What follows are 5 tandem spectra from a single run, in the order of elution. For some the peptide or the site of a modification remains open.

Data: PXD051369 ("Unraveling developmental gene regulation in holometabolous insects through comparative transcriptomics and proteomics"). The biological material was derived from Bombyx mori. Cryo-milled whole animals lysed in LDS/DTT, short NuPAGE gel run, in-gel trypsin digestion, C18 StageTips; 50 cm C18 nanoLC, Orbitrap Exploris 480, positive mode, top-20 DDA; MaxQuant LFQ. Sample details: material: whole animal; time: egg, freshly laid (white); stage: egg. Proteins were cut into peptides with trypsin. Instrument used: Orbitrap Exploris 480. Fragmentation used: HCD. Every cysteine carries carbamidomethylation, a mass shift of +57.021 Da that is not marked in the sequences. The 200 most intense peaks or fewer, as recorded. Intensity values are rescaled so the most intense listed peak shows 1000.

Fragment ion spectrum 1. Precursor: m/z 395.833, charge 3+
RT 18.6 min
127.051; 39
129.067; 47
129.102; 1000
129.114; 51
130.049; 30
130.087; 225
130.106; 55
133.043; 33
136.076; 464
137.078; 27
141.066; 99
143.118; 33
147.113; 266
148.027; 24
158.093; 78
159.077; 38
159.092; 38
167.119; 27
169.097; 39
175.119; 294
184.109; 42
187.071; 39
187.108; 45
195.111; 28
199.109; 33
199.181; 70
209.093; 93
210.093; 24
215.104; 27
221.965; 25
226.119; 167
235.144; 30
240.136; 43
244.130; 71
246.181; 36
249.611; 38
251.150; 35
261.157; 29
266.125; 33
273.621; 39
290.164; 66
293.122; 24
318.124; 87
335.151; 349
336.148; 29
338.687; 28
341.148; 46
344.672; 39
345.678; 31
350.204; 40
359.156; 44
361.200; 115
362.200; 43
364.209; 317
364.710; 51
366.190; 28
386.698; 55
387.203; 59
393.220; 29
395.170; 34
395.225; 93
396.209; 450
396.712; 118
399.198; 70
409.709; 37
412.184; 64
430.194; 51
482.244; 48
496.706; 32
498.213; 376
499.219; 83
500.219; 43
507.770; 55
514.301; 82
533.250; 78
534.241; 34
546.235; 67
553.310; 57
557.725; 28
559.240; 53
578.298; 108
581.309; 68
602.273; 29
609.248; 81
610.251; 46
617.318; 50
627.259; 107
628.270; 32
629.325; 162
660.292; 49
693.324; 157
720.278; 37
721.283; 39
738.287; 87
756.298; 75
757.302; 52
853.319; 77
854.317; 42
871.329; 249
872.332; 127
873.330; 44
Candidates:
  ADKDEEYCR, 0.99
Share of listed intensity explained: 36%; Bond coverage: 8 of 8; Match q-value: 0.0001; Precursor neutral mass: 1184.477 Da; Order not shown by the fragments: none
Labelled peaks: 136.076 -> imm(Y); 498.213 -> y3; 335.151 -> y2; 175.119 -> y1; 871.329 -> y6; 872.332 -> y6 iso1; 627.259 -> y4; 738.287 -> y5-H2O; 318.124 -> y2-NH3; 499.219 -> y3 iso1; 609.248 -> y4-H2O; 158.093 -> y1-NH3; 853.319 -> y6-H2O; 756.298 -> y5; 412.184 -> b4-H2O; 559.240 -> b5; 757.302 -> y5 iso1; 129.114 -> imm(R); 430.194 -> b4; 610.251 -> y4-H2O iso1; 873.330 -> y6 iso2; 359.156 -> int. DKD; 500.219 -> y3 iso2; 854.317 -> y6-H2O iso1; 187.071 -> b2; 159.077 -> a2; 249.611 -> y3 2+; 133.043 -> imm(C(cam)); 557.725 -> y8 2+; 137.078 -> imm(Y) iso1

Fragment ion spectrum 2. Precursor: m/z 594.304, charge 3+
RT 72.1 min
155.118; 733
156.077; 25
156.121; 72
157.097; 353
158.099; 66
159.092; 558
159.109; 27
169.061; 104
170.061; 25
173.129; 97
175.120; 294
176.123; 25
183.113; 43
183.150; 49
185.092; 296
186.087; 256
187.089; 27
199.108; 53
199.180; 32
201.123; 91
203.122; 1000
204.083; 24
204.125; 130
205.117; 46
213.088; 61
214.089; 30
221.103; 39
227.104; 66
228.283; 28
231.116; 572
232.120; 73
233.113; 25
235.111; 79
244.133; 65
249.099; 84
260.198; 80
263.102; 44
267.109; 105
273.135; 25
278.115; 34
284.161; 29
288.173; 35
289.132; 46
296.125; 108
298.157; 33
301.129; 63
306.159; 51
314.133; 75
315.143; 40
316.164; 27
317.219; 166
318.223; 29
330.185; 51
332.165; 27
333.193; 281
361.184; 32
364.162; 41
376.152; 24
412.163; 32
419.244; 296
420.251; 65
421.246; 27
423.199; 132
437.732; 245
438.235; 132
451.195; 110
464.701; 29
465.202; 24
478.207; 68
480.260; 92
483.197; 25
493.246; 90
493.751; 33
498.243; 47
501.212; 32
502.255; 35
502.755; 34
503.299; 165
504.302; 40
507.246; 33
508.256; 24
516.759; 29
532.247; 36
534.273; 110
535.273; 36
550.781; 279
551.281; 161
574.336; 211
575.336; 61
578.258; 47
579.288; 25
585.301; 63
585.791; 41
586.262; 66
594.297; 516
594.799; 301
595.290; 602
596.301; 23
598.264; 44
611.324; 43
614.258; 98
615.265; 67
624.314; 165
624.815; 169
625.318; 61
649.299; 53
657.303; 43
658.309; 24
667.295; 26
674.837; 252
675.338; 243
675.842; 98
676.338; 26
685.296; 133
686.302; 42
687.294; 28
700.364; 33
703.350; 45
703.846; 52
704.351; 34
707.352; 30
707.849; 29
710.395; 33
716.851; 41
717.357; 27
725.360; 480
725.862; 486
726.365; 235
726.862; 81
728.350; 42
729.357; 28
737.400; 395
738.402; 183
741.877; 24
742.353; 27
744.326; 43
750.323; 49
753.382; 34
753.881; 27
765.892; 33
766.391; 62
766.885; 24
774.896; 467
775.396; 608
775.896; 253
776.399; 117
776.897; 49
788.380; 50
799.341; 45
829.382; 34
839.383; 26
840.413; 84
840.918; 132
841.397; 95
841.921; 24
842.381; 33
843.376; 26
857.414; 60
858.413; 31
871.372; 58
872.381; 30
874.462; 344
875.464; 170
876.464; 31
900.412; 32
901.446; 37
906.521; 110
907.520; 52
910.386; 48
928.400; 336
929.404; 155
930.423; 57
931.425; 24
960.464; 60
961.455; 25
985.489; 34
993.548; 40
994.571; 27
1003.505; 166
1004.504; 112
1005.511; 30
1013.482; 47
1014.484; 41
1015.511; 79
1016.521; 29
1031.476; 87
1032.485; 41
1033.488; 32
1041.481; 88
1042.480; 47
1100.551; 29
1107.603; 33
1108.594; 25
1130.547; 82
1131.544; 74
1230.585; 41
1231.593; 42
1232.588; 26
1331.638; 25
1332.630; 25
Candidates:
  GQLPDYNSPVVLHADR, 0.90
Share of listed intensity explained: 6%; Bond coverage: 10 of 15; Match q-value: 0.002; Precursor neutral mass: 1779.890 Da; Order not shown by the fragments: G1-Q2, P4-Y6, P9-V10, A14-D15
Labelled peaks: 175.120 -> y1; 186.087 -> b2; 906.521 -> y8; 169.061 -> b2-NH3; 493.246 -> b5-H2O; 907.520 -> y8 iso1; 498.243 -> y4; 611.324 -> y5; 993.548 -> y9; 710.395 -> y6; 1107.603 -> y10; 361.184 -> y3; 187.089 -> b2 iso1; 176.123 -> y1 iso1; 741.877 -> y13 2+

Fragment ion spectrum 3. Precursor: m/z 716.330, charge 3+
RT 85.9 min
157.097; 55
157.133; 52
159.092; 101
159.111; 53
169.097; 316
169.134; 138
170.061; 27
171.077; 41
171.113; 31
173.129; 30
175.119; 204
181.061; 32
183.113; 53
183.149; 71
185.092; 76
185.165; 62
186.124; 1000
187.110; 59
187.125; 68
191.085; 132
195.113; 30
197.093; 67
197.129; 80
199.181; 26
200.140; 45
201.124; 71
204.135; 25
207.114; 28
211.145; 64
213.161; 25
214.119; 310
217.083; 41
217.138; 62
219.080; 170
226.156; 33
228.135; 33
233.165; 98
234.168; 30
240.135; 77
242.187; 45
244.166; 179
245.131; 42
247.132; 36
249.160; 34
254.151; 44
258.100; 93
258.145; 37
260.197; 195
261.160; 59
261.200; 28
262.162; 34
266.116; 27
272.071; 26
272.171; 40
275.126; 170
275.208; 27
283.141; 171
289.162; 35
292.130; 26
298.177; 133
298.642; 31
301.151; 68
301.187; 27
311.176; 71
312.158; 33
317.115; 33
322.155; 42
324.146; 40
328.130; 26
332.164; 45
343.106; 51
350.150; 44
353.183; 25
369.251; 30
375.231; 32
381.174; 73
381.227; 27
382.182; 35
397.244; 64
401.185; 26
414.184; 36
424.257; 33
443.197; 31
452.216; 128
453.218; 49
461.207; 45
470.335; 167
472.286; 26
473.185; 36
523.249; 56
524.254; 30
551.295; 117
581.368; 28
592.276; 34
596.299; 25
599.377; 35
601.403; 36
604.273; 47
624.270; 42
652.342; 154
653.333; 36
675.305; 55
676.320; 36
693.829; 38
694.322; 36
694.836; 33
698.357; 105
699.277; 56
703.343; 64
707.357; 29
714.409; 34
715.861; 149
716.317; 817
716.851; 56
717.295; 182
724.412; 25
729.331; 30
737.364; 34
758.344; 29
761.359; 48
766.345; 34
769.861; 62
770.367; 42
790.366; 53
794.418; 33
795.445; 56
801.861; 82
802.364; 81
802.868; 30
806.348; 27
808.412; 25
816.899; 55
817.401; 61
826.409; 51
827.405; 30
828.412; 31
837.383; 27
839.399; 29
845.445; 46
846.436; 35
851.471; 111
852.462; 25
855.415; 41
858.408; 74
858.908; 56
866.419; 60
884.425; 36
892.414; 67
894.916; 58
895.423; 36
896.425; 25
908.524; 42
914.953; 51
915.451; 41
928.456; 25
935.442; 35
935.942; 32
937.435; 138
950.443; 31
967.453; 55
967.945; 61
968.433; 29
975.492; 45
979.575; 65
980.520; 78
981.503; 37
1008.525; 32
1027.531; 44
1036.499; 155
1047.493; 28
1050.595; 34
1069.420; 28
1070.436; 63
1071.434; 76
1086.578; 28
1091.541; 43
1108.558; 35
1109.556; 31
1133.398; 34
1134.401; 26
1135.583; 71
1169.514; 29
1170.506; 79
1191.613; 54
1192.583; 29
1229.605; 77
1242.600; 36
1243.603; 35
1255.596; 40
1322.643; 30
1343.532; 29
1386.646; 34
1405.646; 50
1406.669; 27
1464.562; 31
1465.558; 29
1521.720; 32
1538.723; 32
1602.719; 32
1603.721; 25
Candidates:
  NVSMLSEMM[+15.9949]QEHDEPILK, 0.80
  NVSMLSEM[+15.9949]MQEHDEPILK, 0.20
The site of the modification is ambiguous.
Precursor neutral mass: 2145.968 Da
Labelled peaks for the first candidate: 186.124 -> a2; 214.119 -> b2; 260.197 -> y2; 283.141 -> b3-H2O; 470.335 -> y4; 851.471 -> y7; 801.861 -> y13 2+; 802.364 -> y13 2+ iso1; 980.520 -> y8; 858.408 -> y14 2+; 301.151 -> b3; 187.125 -> a2 iso1; 197.093 -> b2-NH3; 769.861 -> y13-CH4SO 2+; 858.908 -> y14 2+ iso1; 967.453 -> y16 2+; 1191.613 -> y10-CH4SO; 826.409 -> y14-CH4SO 2+; 761.359 -> b7; 461.207 -> int. MLSE; 242.187 -> y2-H2O; 332.164 -> int. SML; 1091.541 -> y9-NH3; 770.367 -> y13-CH4SO 2+ iso1; 1255.596 -> y10; 693.829 -> y11 2+; 414.184 -> b4-H2O; 935.442 -> y16-CH4SO 2+; 599.377 -> y5; 1108.558 -> y9; 1386.646 -> y11; 714.409 -> y6; 1538.723 -> y13-CH4SO; 1602.719 -> y13; 935.942 -> y16-CH4SO 2+ iso1; 1109.556 -> y9 iso1; 802.868 -> y13 2+ iso2; 1322.643 -> y11-CH4SO; 758.344 -> y12 2+; 581.368 -> y5-H2O; 261.200 -> y2 iso1; 1603.721 -> y13 iso1
Looks chimeric with: SPLVVFNDADVEK [z=2] - 185.092 -> b2; 298.177 -> b3; 397.244 -> b4; 676.320 -> y6; 790.366 -> y7; 937.435 -> y8; 1036.499 -> y9

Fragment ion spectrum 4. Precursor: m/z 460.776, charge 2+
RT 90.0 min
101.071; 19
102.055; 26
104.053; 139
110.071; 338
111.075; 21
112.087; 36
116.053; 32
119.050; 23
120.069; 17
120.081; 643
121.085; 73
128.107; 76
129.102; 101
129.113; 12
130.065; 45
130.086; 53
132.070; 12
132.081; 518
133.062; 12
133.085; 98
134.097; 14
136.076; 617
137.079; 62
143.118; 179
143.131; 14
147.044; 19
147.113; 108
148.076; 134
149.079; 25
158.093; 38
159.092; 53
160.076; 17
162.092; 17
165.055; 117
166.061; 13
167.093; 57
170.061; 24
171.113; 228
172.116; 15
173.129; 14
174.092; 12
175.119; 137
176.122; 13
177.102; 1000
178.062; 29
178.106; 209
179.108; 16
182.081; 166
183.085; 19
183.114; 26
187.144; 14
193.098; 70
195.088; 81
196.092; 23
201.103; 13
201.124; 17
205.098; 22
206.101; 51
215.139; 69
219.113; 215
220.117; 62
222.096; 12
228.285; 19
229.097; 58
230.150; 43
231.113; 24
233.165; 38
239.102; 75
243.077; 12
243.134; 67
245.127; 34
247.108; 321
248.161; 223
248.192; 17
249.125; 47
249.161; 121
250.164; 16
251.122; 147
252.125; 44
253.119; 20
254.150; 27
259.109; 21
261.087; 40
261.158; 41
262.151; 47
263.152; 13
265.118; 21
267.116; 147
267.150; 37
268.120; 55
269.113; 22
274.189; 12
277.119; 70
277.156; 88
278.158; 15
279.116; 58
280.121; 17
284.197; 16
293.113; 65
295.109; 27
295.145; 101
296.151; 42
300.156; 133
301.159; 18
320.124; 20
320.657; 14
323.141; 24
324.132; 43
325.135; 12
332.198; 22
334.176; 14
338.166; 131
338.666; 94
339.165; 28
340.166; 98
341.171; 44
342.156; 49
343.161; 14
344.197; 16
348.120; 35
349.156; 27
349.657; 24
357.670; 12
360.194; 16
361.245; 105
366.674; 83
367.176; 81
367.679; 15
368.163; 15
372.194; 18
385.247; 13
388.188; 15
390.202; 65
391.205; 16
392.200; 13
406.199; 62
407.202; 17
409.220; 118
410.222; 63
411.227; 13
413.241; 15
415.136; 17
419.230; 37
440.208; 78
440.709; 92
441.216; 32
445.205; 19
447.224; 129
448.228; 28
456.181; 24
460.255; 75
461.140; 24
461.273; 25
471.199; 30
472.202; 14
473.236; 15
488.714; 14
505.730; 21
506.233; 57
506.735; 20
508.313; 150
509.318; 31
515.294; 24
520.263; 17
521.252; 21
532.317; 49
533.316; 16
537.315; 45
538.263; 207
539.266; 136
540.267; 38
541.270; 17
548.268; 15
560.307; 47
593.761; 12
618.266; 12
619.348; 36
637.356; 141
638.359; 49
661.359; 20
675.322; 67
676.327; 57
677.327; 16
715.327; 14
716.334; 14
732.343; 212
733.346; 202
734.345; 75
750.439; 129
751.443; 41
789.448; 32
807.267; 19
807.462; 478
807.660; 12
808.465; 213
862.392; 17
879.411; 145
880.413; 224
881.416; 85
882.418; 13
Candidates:
  LGLEFITK, 0.99
Share of listed intensity explained: 26%; Bond coverage: 7 of 7; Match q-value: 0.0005; Precursor neutral mass: 919.537 Da; Order not shown by the fragments: none
Labelled peaks: 120.081 -> imm(F); 807.462 -> y7; 171.113 -> b2; 248.161 -> y2; 808.465 -> y7 iso1; 143.118 -> a2; 508.313 -> y4; 637.356 -> y5; 300.156 -> int. GLE; 750.439 -> y6; 447.224 -> int. GLEF; 147.113 -> y1; 361.245 -> y3; 129.102 -> y1-H2O; 121.085 -> imm(F) iso1; 390.202 -> int. LEF; 130.086 -> y1-NH3; 532.317 -> a5; 638.359 -> y5 iso1; 560.307 -> b5; 230.150 -> y2-H2O; 751.443 -> y6 iso1; 619.348 -> y5-H2O; 789.448 -> y7-H2O; 509.318 -> y4 iso1; 448.228 -> int. GLEF iso1; 102.055 -> imm(E); 372.194 -> int. LEF-H2O; 301.159 -> int. GLE iso1; 533.316 -> a5 iso1; 284.197 -> b3; 391.205 -> int. LEF iso1; 413.241 -> b4; 172.116 -> b2 iso1; 385.247 -> a4

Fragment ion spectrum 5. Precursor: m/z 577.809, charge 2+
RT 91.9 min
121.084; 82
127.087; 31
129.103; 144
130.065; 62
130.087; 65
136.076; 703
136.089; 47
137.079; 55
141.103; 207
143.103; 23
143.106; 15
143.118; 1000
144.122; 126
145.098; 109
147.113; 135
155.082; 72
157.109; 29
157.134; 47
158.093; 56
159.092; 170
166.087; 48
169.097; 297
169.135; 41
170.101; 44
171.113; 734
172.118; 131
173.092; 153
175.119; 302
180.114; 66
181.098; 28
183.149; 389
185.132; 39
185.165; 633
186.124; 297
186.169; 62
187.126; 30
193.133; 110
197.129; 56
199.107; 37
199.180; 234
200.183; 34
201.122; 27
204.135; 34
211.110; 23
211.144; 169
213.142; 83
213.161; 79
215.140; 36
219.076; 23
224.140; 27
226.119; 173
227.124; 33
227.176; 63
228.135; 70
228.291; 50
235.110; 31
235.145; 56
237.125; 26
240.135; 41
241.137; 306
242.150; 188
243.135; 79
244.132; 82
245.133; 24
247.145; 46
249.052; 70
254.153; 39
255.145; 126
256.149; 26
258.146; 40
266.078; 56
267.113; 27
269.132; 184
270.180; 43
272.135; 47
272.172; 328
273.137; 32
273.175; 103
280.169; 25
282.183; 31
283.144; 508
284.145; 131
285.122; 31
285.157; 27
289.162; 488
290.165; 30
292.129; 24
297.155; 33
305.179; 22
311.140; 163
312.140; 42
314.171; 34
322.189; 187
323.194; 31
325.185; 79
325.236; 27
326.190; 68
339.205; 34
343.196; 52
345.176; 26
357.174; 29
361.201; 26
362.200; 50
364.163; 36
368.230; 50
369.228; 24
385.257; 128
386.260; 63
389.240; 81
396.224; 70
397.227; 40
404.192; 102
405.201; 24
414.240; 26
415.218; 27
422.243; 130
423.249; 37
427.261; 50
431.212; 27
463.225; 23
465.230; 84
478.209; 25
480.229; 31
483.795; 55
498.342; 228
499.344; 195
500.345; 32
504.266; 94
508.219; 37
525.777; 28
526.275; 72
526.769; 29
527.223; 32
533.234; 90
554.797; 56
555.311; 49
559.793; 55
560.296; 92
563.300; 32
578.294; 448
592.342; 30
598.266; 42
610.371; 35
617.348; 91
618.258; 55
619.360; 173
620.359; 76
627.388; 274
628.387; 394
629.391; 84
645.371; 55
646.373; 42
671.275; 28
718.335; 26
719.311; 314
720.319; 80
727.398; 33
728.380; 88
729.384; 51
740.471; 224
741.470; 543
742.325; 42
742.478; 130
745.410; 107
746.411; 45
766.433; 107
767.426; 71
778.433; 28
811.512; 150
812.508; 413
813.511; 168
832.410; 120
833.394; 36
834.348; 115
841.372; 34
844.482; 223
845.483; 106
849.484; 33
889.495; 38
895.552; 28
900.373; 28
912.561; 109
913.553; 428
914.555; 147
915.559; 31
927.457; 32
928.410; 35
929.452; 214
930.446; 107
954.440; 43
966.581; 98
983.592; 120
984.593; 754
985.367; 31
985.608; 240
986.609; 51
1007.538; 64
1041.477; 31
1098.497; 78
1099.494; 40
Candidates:
  FYVQLDLEK, 0.90
Share of listed intensity explained: 13%; Bond coverage: 7 of 8; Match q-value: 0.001; Precursor neutral mass: 1153.603 Da; Order not shown by the fragments: L7-E8
Labelled peaks: 136.076 -> imm(Y); 283.144 -> a2; 844.482 -> y7; 311.140 -> b2; 129.103 -> y1-H2O; 147.113 -> y1; 284.145 -> a2 iso1; 745.410 -> y6; 845.483 -> y7 iso1; 504.266 -> y4; 617.348 -> y5; 728.380 -> y6-NH3; 389.240 -> y3; 130.087 -> y1-NH3; 1007.538 -> y8; 137.079 -> imm(Y) iso1; 729.384 -> y6-NH3 iso1; 746.411 -> y6 iso1; 312.140 -> b2 iso1; 258.146 -> y2-H2O; 727.398 -> y6-H2O
Looks chimeric with: AVATALEIIPR [z=2] - 171.113 -> b2; 175.119 -> y1; 242.150 -> b3; 272.172 -> y2; 343.196 -> b4; 385.257 -> y3; 498.342 -> y4; 627.388 -> y5; 740.471 -> y6; 983.592 -> y9